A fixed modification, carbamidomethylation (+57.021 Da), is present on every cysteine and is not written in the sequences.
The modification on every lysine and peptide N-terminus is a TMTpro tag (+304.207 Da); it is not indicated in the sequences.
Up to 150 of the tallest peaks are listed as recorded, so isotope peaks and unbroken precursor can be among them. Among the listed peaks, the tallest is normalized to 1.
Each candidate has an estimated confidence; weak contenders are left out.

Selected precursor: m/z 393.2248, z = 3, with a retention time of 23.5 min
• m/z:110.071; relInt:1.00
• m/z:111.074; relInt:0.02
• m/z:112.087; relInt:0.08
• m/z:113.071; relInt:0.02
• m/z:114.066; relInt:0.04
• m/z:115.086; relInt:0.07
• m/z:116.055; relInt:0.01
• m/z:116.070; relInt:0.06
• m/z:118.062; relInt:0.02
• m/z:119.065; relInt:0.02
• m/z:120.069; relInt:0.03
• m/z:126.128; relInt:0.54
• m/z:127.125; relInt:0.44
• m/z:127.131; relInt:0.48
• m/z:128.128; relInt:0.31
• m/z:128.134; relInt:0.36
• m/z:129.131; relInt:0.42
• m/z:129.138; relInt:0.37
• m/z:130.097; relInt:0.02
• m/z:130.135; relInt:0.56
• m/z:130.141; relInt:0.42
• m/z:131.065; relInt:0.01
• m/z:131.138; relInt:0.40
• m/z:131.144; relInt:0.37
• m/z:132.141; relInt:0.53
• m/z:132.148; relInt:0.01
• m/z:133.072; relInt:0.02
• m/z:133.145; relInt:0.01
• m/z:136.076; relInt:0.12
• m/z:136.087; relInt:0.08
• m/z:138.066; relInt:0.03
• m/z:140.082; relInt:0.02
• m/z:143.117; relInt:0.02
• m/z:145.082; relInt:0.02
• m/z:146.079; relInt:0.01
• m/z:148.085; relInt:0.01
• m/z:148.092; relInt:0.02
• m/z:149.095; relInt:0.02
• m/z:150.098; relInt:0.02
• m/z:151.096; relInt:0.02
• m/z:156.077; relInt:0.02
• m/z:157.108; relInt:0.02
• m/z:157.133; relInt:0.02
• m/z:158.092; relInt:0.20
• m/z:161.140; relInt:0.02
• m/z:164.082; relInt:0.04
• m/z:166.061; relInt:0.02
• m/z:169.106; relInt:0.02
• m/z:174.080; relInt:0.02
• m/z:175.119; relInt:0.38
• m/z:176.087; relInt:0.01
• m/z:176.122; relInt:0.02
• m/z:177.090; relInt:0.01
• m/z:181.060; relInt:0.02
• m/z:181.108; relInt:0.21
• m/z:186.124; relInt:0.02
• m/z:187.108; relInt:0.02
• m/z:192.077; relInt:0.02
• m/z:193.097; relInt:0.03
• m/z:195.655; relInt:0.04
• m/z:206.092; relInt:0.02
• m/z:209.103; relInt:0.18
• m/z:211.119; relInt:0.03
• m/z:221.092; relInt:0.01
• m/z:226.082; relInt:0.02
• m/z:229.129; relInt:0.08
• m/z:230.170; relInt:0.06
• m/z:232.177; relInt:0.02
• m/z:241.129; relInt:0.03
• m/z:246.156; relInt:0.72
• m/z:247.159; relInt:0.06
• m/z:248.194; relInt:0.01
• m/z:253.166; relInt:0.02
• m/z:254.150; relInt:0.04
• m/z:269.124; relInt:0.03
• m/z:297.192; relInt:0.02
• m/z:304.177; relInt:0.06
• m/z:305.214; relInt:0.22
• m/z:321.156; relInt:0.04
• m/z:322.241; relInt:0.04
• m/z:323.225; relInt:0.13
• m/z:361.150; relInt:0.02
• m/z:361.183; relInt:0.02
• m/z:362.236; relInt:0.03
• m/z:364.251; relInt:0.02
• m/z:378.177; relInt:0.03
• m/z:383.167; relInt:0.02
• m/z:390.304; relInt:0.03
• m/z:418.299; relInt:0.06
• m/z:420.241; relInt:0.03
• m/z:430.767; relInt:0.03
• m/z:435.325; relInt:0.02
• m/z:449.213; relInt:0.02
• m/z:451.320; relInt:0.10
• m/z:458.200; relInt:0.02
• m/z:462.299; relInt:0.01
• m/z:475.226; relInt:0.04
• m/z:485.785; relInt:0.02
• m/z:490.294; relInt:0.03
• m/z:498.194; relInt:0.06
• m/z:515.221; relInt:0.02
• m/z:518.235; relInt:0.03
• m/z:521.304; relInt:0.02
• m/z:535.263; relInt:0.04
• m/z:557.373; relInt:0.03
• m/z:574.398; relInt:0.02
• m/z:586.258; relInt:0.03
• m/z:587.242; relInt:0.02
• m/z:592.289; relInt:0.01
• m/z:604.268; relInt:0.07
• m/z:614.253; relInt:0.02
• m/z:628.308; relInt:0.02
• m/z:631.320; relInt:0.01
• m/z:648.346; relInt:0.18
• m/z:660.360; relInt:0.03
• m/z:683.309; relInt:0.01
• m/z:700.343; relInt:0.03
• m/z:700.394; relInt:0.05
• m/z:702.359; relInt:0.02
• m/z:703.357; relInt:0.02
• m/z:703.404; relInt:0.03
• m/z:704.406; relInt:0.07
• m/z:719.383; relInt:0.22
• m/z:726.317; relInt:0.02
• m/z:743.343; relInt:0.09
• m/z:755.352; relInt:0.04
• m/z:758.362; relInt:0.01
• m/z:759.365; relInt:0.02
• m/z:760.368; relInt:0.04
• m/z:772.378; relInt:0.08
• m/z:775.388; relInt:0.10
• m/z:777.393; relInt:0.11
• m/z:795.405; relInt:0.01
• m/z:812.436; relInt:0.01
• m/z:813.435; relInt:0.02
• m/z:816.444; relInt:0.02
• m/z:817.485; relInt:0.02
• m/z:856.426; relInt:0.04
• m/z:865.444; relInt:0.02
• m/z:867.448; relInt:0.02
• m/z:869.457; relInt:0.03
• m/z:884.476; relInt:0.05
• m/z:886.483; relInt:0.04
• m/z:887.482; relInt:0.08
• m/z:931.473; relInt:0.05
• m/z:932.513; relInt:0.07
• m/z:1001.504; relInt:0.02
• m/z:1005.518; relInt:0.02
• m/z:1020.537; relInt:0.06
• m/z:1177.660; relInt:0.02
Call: IRENDAR
Estimated probability: 99%
Calculated monoisotopic mass: 1176.6536 Da; Error: -0.9 ppm; Backbone bonds with an ion: 6 of 6; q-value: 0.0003
Fragment annotation: y2 = 246.156; tag reporter = 130.135; tag reporter = 126.128; tag reporter = 132.141; tag reporter = 127.131; tag reporter = 127.125; tag reporter = 129.131; tag reporter = 130.141; tag reporter = 131.138; y1 = 175.119; tag reporter = 129.138; tag reporter = 131.144; tag reporter = 128.134; tag reporter = 128.128; cleaved tag = 305.214; y1-NH3 = 158.092; y6-NH3 = 743.343; y2-NH3 = 229.129; immonium R-NH3 = 112.087; b5 = 932.513; y5 = 604.268; b1 = 418.299; y2+i = 247.159; y6 = 760.368; y4 = 475.226; a1 = 390.304; y5-H2O = 586.258; b2-NH3 = 557.373; internal REND = 515.221; y3 = 361.183; b4 = 817.485; b2 = 574.398; y1-H2O = 157.108; y5-NH3 = 587.242; y1+i = 176.122; y4-NH3 = 458.200; precursor = 1177.660; tag reporter = 132.148; tag reporter = 133.145

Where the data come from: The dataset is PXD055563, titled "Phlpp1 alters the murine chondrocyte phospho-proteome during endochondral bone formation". Taxonomy: Mus musculus. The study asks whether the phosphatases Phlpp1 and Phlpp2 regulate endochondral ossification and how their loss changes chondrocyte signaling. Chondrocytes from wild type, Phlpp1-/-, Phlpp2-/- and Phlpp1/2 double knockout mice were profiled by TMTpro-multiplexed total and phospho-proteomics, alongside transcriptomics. The sample: material: chondrocytes; extract: total protein (unenriched); fraction: 06. Digestion protease: trypsin. Run on Orbitrap Fusion Lumos.